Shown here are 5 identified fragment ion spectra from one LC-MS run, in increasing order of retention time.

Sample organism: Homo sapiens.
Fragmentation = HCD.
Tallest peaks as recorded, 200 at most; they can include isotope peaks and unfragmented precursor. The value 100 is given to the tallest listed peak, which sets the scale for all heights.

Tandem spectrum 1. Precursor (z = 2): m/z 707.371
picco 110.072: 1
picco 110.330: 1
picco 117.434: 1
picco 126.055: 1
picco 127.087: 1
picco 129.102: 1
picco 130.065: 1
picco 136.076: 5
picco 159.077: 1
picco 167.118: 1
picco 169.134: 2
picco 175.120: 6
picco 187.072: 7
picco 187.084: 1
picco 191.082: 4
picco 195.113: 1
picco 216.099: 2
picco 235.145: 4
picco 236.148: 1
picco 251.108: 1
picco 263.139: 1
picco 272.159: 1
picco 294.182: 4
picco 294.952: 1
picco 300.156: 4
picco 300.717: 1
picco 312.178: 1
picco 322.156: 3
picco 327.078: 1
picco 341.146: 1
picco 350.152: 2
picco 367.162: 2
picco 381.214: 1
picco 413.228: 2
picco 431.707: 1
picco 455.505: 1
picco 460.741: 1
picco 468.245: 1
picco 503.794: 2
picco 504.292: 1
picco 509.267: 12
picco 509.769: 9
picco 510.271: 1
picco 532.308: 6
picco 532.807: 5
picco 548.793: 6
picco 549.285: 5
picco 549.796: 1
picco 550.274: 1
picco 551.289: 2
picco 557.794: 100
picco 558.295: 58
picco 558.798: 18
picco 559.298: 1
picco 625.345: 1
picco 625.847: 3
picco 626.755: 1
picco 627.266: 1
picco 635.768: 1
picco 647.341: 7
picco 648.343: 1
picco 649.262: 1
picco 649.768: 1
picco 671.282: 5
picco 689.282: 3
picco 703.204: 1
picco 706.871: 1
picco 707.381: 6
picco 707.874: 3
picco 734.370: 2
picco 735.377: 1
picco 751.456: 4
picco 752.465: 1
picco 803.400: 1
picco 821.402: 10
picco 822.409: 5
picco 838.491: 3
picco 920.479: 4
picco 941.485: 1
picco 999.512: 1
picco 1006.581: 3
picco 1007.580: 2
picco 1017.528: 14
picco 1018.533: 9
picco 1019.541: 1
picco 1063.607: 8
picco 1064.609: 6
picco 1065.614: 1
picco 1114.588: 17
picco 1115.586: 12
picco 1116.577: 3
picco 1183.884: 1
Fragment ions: 110.07 (imm. H), 159.08 (a2), 167.12 (int(PP-28)), 175.12 (y1), 187.07 (b2), 195.11 (int(PP)), 272.16 (a3), 294.18 (int(PPV)), 300.16 (b3), 312.18 (y2), 381.21 (int(PPVS)), 413.23 (y3), 460.74 (y8(2+)), 468.25 (int(PPVSS)), 509.27 (y9(2+)), 509.77 (y9(2+) isotope), 510.27 (y9(2+) 2nd isotope), 548.79 (y10-18(2+)), 549.29 (y10-17(2+)), 557.79 (y10(2+)), 558.30 (y10(2+) isotope), 558.80 (y10(2+) 2nd isotope), 559.30 (y10(2+) 3rd isotope), 647.34 (y5), 648.34 (y5 isotope), 734.37 (y6), 735.38 (y6 isotope), 803.40 (y7-18), 821.40 (y7), 822.41 (y7 isotope), 920.48 (y8), 999.51 (y9-18), 1017.53 (y9), 1018.53 (y9 isotope), 1019.54 (y9 2nd isotope), 1114.59 (y10), 1115.59 (y10 isotope)
Best candidate: DALPPVSSPHTHR - 99%

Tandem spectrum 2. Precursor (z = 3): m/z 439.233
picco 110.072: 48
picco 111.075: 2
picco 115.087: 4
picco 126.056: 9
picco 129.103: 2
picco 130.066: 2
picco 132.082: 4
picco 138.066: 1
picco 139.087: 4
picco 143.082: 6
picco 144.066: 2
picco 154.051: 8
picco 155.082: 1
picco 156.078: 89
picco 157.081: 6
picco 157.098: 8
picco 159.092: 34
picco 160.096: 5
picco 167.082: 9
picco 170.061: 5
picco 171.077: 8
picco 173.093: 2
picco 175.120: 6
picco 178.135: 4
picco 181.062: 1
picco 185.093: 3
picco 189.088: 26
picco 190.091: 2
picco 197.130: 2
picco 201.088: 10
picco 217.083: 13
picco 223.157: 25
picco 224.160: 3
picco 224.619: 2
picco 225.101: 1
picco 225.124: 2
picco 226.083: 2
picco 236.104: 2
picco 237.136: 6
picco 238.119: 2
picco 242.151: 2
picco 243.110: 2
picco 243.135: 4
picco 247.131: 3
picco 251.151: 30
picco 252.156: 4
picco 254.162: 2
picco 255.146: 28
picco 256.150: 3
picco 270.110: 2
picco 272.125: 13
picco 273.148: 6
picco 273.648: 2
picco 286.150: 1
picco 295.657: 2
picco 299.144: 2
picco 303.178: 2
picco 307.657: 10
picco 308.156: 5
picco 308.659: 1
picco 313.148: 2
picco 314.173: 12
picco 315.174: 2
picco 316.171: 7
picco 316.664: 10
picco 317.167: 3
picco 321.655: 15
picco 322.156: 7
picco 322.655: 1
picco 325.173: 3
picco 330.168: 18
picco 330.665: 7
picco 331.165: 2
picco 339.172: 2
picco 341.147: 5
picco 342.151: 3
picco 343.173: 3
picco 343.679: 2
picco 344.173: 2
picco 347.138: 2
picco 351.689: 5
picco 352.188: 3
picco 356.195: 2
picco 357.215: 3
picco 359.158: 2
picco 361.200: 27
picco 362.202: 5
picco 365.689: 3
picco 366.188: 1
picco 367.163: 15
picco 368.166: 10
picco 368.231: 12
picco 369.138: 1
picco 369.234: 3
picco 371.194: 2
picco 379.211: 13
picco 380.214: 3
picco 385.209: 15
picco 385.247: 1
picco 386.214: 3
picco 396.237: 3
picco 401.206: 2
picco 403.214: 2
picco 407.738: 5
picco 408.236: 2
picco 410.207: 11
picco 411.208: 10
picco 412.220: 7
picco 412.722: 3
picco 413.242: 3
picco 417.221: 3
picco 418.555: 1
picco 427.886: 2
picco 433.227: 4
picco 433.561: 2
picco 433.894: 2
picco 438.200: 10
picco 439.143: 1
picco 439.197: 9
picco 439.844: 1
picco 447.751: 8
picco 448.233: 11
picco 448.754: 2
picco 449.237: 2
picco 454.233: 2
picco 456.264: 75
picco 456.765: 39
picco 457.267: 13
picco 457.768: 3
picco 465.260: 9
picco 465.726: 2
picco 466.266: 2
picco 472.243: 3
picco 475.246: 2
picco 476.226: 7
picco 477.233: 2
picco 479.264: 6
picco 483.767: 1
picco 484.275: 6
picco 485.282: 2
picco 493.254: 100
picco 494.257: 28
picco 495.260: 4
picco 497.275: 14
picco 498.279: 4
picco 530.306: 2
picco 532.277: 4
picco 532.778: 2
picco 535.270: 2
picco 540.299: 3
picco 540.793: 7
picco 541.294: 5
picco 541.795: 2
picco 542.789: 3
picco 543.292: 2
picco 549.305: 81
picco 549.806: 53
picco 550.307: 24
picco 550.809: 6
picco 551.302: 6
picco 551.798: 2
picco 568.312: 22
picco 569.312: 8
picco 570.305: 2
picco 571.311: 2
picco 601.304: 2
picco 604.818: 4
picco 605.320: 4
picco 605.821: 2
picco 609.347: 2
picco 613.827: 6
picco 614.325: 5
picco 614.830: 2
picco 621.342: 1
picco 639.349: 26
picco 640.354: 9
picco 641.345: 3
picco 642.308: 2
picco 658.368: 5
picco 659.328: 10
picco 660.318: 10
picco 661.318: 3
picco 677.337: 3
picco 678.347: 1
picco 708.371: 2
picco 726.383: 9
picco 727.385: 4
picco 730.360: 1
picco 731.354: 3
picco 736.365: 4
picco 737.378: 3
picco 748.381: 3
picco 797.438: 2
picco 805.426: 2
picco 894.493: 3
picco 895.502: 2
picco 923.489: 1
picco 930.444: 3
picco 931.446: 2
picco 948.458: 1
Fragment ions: 110.07 (imm. H), 111.08 (imm. H isotope), 115.09 (int(AA-28)), 138.07 (y1-18), 143.08 (int(AA)), 156.08 (y1), 157.08 (y1 isotope), 157.10 (int(PS-28)), 167.08 (int(PS-18)), 173.09 (int(AE-28)), 185.09 (int(PS)), 201.09 (int(AE)), 223.16 (a2), 224.16 (a2 isotope), 225.12 (int(EL-18)), 237.14 (y2-18), 242.15 (int(IQ)), 243.11 (int(QN)), 243.14 (int(EL)), 247.13 (b4(2+)), 251.15 (b2), 252.16 (b2 isotope), 255.15 (y2), 256.15 (y2 isotope), 272.13 (int(AAE)), 295.66 (b5(2+)), 314.17 (int(AEL)), 315.17 (int(AEL) isotope), 330.17 (b6-18(2+)), 339.17 (b6(2+)), 356.20 (int(IQN)), 359.16 (int(SAAE)), 361.20 (b3-18), 362.20 (b3-18 isotope), 365.69 (b7-18(2+)), 366.19 (b7-18(2+) isotope), 368.23 (y3), 369.23 (y3 isotope), 379.21 (b3), 380.21 (b3 isotope), 385.21 (int(AAEL)), 386.21 (int(AAEL) isotope), 401.21 (b8-18(2+)), 403.21 (y8-18(2+)), 410.21 (b8(2+)), 412.22 (y8(2+)), 412.72 (y8(2+) isotope), 413.24 (int(AELV)), 433.23 (p-18(3+)), 433.56 (p-18(3+) isotope), 433.89 (p-18(3+) 2nd isotope), 465.26 (a4), 465.73 (b9-18(2+)), 466.27 (a4 isotope), 475.25 (b4-18), 476.23 (b4-17), 477.23 (b4-17 isotope), 479.26 (y4-18), 493.25 (b4), 494.26 (b4 isotope), 495.26 (b4 2nd isotope), 497.28 (y4), 498.28 (y4 isotope), 568.31 (y5), 569.31 (y5 isotope), 621.34 (y6-18), 639.35 (y6), 640.35 (y6 isotope), 659.33 (b6-18), 660.32 (b6-17), 661.32 (b6-17 isotope), 677.34 (b6), 708.37 (y7-18), 726.38 (y7), 727.39 (y7 isotope), 730.36 (b7-18), 731.35 (b7-17), 748.38 (b7), 805.43 (y8-18), 930.44 (b9-18), 931.45 (b9-18 isotope), 948.46 (b9)
Best candidate: HIQNPSAAELVH - 99%

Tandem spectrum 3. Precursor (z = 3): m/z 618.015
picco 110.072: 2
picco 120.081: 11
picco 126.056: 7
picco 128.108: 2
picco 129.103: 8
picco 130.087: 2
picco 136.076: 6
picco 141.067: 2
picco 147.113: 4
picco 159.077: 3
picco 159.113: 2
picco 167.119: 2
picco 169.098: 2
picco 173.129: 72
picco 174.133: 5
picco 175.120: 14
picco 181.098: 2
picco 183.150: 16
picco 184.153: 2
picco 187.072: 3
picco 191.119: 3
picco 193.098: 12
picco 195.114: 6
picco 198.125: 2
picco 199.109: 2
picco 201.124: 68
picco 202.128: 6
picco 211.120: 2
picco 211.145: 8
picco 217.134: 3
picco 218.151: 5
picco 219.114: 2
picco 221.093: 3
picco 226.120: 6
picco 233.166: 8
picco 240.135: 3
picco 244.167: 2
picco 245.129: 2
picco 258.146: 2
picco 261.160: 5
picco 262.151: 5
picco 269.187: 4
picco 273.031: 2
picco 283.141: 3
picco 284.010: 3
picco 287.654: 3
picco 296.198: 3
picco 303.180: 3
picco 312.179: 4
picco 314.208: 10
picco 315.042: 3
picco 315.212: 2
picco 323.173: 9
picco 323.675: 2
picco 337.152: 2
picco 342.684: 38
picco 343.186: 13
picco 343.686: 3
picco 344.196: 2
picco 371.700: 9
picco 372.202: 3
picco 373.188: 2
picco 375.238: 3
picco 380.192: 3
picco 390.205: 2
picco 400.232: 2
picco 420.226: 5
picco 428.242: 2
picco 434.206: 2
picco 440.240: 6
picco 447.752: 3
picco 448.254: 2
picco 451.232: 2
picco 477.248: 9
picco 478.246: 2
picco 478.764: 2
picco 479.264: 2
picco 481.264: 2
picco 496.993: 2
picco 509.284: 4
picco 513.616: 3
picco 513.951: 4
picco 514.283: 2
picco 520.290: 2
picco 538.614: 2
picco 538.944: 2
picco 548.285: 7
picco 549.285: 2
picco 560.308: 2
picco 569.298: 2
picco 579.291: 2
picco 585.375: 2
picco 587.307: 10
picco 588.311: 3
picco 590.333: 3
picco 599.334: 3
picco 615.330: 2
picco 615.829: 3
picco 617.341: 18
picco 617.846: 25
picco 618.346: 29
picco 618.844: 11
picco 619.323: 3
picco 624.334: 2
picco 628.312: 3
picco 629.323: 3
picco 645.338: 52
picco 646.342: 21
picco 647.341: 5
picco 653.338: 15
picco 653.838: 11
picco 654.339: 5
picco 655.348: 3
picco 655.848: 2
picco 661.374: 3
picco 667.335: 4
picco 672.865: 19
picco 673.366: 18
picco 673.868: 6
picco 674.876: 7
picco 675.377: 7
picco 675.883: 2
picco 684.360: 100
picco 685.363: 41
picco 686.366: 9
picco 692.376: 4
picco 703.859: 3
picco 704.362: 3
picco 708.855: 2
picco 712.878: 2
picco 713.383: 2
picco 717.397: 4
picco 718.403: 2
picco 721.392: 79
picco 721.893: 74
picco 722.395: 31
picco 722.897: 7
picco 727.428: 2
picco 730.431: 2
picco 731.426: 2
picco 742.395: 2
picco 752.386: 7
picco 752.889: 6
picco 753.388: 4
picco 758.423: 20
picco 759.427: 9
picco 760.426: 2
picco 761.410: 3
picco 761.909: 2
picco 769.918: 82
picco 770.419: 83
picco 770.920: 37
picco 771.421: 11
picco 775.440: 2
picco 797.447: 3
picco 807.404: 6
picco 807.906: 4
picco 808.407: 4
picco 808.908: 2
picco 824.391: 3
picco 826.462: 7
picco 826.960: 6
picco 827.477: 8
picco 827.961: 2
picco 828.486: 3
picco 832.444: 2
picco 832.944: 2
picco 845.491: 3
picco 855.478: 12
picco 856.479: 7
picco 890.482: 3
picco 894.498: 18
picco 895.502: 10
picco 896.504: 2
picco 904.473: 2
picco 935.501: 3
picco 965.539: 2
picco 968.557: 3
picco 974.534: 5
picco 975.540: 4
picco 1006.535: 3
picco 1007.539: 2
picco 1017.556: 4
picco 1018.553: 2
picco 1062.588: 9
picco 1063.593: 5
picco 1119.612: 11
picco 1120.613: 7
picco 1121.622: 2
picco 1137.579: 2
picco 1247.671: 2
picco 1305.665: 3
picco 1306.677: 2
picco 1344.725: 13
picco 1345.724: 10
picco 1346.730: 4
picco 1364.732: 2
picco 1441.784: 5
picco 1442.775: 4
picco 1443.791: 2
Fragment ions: 110.07 (imm. H), 120.08 (imm. F), 167.12 (int(PP-28)), 169.10 (int(PA)), 173.13 (a2), 174.13 (a2 isotope), 175.12 (y1), 183.15 (int(LP-28)), 184.15 (int(LP-28) isotope), 195.11 (int(PP)), 198.13 (int(PQ-28)), 201.12 (b2), 202.13 (b2 isotope), 211.15 (int(LP)), 217.13 (int(PF-28)), 226.12 (int(PQ)), 245.13 (int(PF)), 283.14 (int(PQG)), 296.20 (b3-18), 312.18 (y2), 314.21 (b3), 315.21 (b3 isotope), 323.17 (int(PPQ)), 342.68 (y5(2+)), 343.19 (y5(2+) isotope), 343.69 (y5(2+) 2nd isotope), 373.19 (int(PFQ)), 380.19 (int(PPQG)), 420.23 (int(PPPQ)), 440.24 (y3), 447.75 (y7(2+)), 448.25 (y7(2+) isotope), 451.23 (int(PQGPA)), 477.25 (int(PPPQG)), 513.62 (y14(3+)), 513.95 (y14(3+) isotope), 514.28 (y14(3+) 2nd isotope), 548.29 (int(PPQGPA)), 549.29 (int(PPQGPA) isotope), 560.31 (y10(2+)), 569.30 (y4-18), 587.31 (y4), 588.31 (y4 isotope), 615.83 (y11-17(2+)), 624.33 (y11(2+)), 667.34 (y5-17), 672.87 (y12(2+)), 673.37 (y12(2+) isotope), 673.87 (y12(2+) 2nd isotope), 684.36 (y5), 685.36 (y5 isotope), 686.37 (y5 2nd isotope), 712.88 (y13-17(2+)), 713.38 (y13-17(2+) isotope), 721.39 (y13(2+)), 721.89 (y13(2+) isotope), 722.40 (y13(2+) 2nd isotope), 722.90 (y13(2+) 3rd isotope), 761.41 (y14-17(2+)), 761.91 (y14-17(2+) isotope), 769.92 (y14(2+)), 770.42 (y14(2+) isotope), 770.92 (y14(2+) 2nd isotope), 771.42 (y14(2+) 3rd isotope), 797.45 (y6), 826.46 (y15(2+)), 826.96 (y15(2+) isotope), 894.50 (y7), 895.50 (y7 isotope), 896.50 (y7 2nd isotope), 965.54 (y8), 1062.59 (y9), 1063.59 (y9 isotope), 1119.61 (y10), 1120.61 (y10 isotope), 1121.62 (y10 2nd isotope), 1247.67 (y11), 1344.73 (y12), 1345.72 (y12 isotope), 1346.73 (y12 2nd isotope), 1441.78 (y13), 1442.78 (y13 isotope), 1443.79 (y13 2nd isotope)
Best candidate: SILPPPQGPAPIPFQHR - 99%

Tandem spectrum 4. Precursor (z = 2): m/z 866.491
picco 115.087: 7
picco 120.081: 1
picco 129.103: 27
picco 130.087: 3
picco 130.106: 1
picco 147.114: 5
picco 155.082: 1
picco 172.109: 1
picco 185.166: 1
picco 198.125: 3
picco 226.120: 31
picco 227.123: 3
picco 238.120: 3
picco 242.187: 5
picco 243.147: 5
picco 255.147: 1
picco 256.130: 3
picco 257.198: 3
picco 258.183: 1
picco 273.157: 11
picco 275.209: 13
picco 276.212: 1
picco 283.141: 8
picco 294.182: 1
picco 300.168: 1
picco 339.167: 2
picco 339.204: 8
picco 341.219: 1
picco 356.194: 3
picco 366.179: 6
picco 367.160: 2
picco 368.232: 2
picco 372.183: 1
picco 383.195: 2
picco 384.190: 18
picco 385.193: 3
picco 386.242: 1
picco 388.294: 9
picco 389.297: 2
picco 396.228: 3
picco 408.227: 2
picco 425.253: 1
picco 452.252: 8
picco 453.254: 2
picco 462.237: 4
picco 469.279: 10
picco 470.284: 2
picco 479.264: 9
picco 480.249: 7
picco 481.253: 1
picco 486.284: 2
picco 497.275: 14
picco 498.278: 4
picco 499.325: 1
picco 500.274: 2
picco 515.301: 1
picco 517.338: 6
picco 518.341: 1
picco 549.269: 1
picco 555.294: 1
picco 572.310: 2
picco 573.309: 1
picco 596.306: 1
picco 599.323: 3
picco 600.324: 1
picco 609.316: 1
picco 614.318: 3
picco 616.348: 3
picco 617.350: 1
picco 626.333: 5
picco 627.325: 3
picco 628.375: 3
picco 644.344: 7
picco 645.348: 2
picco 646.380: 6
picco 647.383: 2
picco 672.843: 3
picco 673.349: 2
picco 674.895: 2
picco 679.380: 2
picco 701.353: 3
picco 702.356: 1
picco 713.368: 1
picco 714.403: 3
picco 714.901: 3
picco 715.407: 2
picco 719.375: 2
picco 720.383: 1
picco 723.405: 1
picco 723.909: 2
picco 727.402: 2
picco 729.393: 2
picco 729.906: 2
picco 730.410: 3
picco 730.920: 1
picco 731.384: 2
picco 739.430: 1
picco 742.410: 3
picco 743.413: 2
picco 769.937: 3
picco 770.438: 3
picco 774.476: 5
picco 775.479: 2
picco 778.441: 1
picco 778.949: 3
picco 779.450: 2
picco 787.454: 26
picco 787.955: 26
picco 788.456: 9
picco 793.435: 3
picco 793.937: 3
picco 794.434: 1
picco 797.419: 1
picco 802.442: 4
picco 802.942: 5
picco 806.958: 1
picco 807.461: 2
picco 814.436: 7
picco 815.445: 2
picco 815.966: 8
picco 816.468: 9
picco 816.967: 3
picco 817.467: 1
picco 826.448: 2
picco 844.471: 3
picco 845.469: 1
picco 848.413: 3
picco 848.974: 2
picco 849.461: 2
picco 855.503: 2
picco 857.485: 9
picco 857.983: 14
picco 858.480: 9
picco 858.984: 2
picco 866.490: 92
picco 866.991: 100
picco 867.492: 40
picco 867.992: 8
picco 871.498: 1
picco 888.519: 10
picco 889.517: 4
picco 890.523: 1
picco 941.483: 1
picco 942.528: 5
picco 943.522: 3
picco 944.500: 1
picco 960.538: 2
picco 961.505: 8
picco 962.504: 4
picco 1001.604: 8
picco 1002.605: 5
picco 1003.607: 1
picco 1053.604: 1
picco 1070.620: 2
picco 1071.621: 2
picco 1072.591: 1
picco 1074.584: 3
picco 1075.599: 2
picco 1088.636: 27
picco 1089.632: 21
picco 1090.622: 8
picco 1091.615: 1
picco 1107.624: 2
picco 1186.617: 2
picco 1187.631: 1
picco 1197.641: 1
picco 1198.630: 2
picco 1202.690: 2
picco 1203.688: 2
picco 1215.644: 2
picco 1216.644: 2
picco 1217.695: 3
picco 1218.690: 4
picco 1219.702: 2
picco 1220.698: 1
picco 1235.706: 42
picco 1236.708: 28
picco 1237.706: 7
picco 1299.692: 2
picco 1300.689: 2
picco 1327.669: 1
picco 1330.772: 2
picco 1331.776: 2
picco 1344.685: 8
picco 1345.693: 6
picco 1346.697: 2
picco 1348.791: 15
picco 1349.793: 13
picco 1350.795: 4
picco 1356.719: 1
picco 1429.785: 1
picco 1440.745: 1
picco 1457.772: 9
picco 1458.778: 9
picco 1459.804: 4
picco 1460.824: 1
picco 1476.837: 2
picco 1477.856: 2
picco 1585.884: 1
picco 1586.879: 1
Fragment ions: 120.08 (imm. F), 129.10 (y1-18), 130.09 (y1-17), 130.11 (y1-18 isotope), 147.11 (y1), 155.08 (int(GP)), 198.13 (int(PQ-28)), 226.12 (int(PQ)), 227.12 (int(PQ) isotope), 238.12 (b3-18), 242.19 (int(LK)), 243.15 (int(NK)), 256.13 (b3), 257.20 (y2-18), 258.18 (y2-17), 275.21 (y2), 276.21 (y2 isotope), 283.14 (int(GPQ)), 339.20 (int(PQL)), 356.19 (a4), 366.18 (b4-18), 367.16 (b4-17), 384.19 (b4), 385.19 (b4 isotope), 388.29 (y3), 389.30 (y3 isotope), 396.23 (int(GPQL)), 462.24 (int(FSLN)), 469.28 (a5), 470.28 (a5 isotope), 479.26 (b5-18), 480.25 (b5-17), 481.25 (b5-17 isotope), 497.28 (b5), 498.28 (b5 isotope), 499.33 (y4-18), 500.27 (int(KEEL)), 517.34 (y4), 518.34 (y4 isotope), 573.31 (int(PQLFS)), 599.32 (b11-18(2+)), 616.35 (a6), 617.35 (a6 isotope), 626.33 (b6-18), 628.38 (y5-18), 644.34 (b6), 645.35 (b6 isotope), 646.38 (y5), 647.38 (y5 isotope), 672.84 (b12(2+)), 673.35 (b12(2+) isotope), 674.90 (y11(2+)), 713.37 (b7-18), 729.39 (b13(2+)), 730.41 (y12-17(2+)), 774.48 (y6), 775.48 (y6 isotope), 787.45 (y13(2+)), 787.96 (y13(2+) isotope), 788.46 (y13(2+) 2nd isotope), 793.44 (b14(2+)), 793.94 (b14(2+) isotope), 794.43 (b14(2+) 2nd isotope), 806.96 (y14-18(2+)), 807.46 (y14-18(2+) isotope), 815.97 (y14(2+)), 816.47 (y14(2+) isotope), 816.97 (y14(2+) 2nd isotope), 817.47 (y14(2+) 3rd isotope), 826.45 (b8-18), 857.49 (p-18(2+)), 857.98 (p-17(2+)), 858.48 (p-17(2+) isotope), 858.98 (p-17(2+) 2nd isotope), 866.49 (p(2+)), 866.99 (p(2+) isotope), 867.49 (p(2+) 2nd isotope), 867.99 (p(2+) 3rd isotope), 871.50 (y7-17), 888.52 (y7), 889.52 (y7 isotope), 890.52 (y7 2nd isotope), 941.48 (b9-17), 1001.60 (y8), 1002.61 (y8 isotope), 1003.61 (y8 2nd isotope), 1070.62 (y9-18), 1071.62 (y9-18 isotope), 1088.64 (y9), 1089.63 (y9 isotope), 1197.64 (b11-18), 1215.64 (b11), 1216.64 (b11 isotope), 1217.70 (y10-18), 1218.69 (y10-17), 1219.70 (y10-17 isotope), 1220.70 (y10-17 2nd isotope), 1235.71 (y10), 1236.71 (y10 isotope), 1237.71 (y10 2nd isotope), 1327.67 (b12-17), 1330.77 (y11-18), 1331.78 (y11-17), 1344.69 (b12), 1345.69 (b12 isotope), 1346.70 (b12 2nd isotope), 1348.79 (y11), 1349.79 (y11 isotope), 1350.80 (y11 2nd isotope), 1429.79 (a13), 1440.75 (b13-17), 1457.77 (b13), 1458.78 (b13 isotope), 1476.84 (y12)
Best candidate: TGPQLFSLNKEELKK - 99%

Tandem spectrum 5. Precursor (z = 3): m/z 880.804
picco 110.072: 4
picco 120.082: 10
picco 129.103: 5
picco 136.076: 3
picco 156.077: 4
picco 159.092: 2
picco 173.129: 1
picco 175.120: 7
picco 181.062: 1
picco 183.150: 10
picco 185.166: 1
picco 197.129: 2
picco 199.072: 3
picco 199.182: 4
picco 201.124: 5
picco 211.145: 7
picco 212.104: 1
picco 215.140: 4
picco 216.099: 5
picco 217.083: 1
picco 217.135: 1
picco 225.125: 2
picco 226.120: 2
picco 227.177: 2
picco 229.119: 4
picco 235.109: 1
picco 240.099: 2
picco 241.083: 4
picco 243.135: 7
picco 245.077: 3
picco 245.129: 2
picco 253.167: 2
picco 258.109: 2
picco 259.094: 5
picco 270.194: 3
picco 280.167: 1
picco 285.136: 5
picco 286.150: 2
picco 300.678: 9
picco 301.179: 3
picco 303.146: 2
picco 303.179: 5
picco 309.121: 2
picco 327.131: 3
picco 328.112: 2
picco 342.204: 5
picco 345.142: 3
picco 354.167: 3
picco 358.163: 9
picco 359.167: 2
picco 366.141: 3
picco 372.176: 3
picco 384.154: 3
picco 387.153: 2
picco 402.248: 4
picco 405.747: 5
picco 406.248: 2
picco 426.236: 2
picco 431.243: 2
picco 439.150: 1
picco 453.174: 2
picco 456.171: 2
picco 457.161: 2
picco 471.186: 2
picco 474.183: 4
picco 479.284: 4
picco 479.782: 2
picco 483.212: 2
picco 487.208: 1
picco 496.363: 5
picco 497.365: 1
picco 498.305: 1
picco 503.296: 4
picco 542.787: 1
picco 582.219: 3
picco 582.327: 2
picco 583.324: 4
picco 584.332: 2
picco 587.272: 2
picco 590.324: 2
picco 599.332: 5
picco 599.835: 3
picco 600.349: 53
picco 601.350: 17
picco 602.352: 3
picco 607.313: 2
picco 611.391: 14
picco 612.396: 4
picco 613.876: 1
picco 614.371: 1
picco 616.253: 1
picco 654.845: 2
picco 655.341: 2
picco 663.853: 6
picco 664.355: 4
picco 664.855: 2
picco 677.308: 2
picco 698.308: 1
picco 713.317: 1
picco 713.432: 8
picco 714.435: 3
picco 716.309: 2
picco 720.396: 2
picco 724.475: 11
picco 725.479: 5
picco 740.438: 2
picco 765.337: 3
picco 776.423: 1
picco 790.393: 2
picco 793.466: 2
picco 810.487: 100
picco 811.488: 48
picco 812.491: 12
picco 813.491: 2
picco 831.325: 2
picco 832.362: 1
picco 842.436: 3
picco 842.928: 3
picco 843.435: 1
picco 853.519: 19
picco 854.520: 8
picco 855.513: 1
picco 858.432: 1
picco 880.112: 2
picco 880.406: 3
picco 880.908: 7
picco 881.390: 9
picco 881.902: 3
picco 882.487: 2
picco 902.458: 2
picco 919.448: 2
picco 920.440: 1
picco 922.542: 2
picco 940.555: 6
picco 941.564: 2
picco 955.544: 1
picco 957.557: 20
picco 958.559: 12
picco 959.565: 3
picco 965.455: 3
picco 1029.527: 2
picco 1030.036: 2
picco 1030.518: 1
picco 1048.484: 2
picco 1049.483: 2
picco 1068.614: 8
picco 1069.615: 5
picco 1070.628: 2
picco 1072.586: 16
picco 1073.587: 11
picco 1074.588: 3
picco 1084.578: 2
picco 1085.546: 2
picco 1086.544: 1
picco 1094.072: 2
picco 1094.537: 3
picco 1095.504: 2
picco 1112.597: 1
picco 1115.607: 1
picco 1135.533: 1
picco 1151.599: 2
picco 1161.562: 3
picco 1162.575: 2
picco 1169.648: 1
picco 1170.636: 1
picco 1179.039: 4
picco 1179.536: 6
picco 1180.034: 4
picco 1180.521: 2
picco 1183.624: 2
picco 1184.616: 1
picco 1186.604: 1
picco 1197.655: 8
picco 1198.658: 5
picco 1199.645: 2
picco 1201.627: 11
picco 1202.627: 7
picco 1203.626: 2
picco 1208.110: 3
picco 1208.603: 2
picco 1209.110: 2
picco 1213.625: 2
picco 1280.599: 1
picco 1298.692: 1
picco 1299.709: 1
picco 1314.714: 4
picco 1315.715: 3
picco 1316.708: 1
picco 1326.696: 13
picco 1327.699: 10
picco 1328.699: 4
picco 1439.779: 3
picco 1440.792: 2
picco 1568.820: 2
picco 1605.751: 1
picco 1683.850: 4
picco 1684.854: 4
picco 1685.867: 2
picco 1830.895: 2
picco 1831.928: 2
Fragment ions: 120.08 (imm. F), 173.13 (int(TV-28)), 175.12 (y1), 183.15 (int(PL-28)), 199.07 (int(ES-18)), 199.18 (int(LL-28)), 201.12 (int(TV)), 211.15 (int(PL)), 215.14 (int(IE-28)), 216.10 (int(SQ)), 217.08 (int(ES)), 217.14 (int(FP-28)), 225.13 (int(IE-18)), 227.18 (int(LL)), 229.12 (int(LD)), 240.10 (int(QE-18)), 241.08 (int(EE-18)), 243.14 (int(IE)), 245.08 (int(ED)), 245.13 (int(FP)), 253.17 (b2-17), 258.11 (int(QE)), 259.09 (int(EE)), 270.19 (b2), 286.15 (y2-17), 300.68 (y5(2+)), 301.18 (y5(2+) isotope), 303.18 (y2), 327.13 (int(ESQ-18)), 342.20 (int(LLD)), 345.14 (int(ESQ)), 354.17 (int(EEL-18)), 358.16 (int(DIE)), 359.17 (int(DIE) isotope), 372.18 (int(EEL)), 387.15 (int(QEE)), 402.25 (y3), 405.75 (y7(2+)), 406.25 (y7(2+) isotope), 426.24 (int(PTVQ)), 474.18 (int(ESQE)), 479.28 (y8(2+)), 479.78 (y8(2+) isotope), 487.21 (int(ELED)), 496.36 (b4), 497.37 (b4 isotope), 498.31 (int(RLLD)), 503.30 (y4), 583.32 (y5-17), 584.33 (y5-17 isotope), 590.32 (b10-18(2+)), 599.33 (b10(2+)), 599.84 (b10(2+) isotope), 600.35 (y5), 601.35 (y5 isotope), 602.35 (y5 2nd isotope), 611.39 (b5), 612.40 (b5 isotope), 654.85 (b11-18(2+)), 655.34 (b11-17(2+)), 663.85 (b11(2+)), 664.36 (b11(2+) isotope), 664.86 (b11(2+) 2nd isotope), 713.43 (y6), 714.44 (y6 isotope), 720.40 (b12(2+)), 724.48 (b6), 725.48 (b6 isotope), 793.47 (y7-17), 810.49 (y7), 811.49 (y7 isotope), 812.49 (y7 2nd isotope), 813.49 (y7 3rd isotope), 842.44 (b14(2+)), 853.52 (b7), 854.52 (b7 isotope), 922.54 (b8-18), 940.56 (b8), 941.56 (b8 isotope), 957.56 (y8), 958.56 (y8 isotope), 959.57 (y8 2nd isotope), 1068.61 (b9), 1069.62 (b9 isotope), 1070.63 (b9 2nd isotope), 1072.59 (y9), 1073.59 (y9 isotope), 1074.59 (y9 2nd isotope), 1183.62 (y10-18), 1197.66 (b10), 1198.66 (b10 isotope), 1201.63 (y10), 1202.63 (y10 isotope), 1203.63 (y10 2nd isotope), 1314.71 (y11), 1315.72 (y11 isotope), 1316.71 (y11 2nd isotope), 1326.70 (b11), 1327.70 (b11 isotope), 1328.70 (b11 2nd isotope), 1439.78 (b12), 1440.79 (b12 isotope), 1568.82 (b13), 1683.85 (b14), 1684.85 (b14 isotope), 1685.87 (b14 2nd isotope)
Best candidate: LRLLDIESQEELEDFPLPTVQR - 99%